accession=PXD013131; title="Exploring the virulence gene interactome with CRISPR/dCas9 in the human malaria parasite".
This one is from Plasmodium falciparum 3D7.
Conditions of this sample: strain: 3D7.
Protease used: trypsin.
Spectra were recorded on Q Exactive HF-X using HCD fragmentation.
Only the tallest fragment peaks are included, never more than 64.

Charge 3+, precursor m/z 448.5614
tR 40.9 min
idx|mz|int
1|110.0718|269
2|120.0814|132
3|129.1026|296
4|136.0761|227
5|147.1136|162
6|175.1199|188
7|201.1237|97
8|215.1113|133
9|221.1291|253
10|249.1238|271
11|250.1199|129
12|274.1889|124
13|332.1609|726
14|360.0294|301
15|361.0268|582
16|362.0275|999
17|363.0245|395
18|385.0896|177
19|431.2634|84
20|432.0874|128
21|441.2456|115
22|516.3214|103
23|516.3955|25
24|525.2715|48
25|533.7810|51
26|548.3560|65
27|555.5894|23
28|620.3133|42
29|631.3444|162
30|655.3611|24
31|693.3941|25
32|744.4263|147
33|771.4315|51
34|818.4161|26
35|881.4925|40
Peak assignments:
mz,ion
175.1199,y1 +R
274.1889,y2 +V
516.3214,y4 +EL
631.3444,y5 +D
744.4263,y6 +I
881.4925,y7 +H
441.2456,y7++
533.7810,y9++ +NA
525.2715,y9-NH3++
250.1199,a2
110.0718,imm. H
136.0761,imm. Y
Ranked matches:
1. NYNAHIDELVR	almost certain
Modified residues: none
Calculated mass: 1342.6630 Da
Precursor error: -0.4 ppm
Matched intensity: 24%
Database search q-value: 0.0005
Organism: Plasmodium falciparum